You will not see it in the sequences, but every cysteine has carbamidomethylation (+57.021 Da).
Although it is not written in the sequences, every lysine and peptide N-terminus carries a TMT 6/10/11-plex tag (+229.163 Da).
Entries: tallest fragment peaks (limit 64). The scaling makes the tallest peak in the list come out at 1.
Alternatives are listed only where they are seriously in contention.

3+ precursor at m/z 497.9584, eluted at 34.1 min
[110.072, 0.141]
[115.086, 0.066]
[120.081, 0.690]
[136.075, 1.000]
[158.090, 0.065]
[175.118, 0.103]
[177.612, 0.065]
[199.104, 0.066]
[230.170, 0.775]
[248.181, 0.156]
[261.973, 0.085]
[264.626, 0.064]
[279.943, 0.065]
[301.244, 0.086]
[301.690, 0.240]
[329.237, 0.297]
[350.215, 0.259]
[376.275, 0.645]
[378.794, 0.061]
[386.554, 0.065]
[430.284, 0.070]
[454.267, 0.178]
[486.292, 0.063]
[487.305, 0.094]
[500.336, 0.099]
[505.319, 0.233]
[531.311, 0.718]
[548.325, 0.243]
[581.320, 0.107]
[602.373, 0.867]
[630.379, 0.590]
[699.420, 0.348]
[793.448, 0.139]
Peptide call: VW(ox)VYPPEK (0.90)
Precursor mass error: -0.4 ppm
Matched intensity: 72%
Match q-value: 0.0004
Protein: Hemopexin (HPX, P02790)
Location: 116-123
Organism: Homo sapiens
Stretches of unproven order: none
Interpreted peaks: immonium Y at 136.075, whole tag at 230.170, a_1 at 301.244, y_3 2+ at 301.690, b_1 at 329.237, y_4 2+ at 350.215, y_1 at 376.275, y_2-H2O at 487.305, y_2 at 505.319, b_2 at 531.311, y_3 at 602.373, b_3 at 630.379, y_4 at 699.420, b_4 at 793.448

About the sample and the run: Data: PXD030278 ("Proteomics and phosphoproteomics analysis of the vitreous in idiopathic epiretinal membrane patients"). Species sampled: Homo sapiens. Sample details: material: vitreous humor. Protease for the digest: trypsin. MS instrument: Orbitrap Exploris 480 | fragmentation: HCD.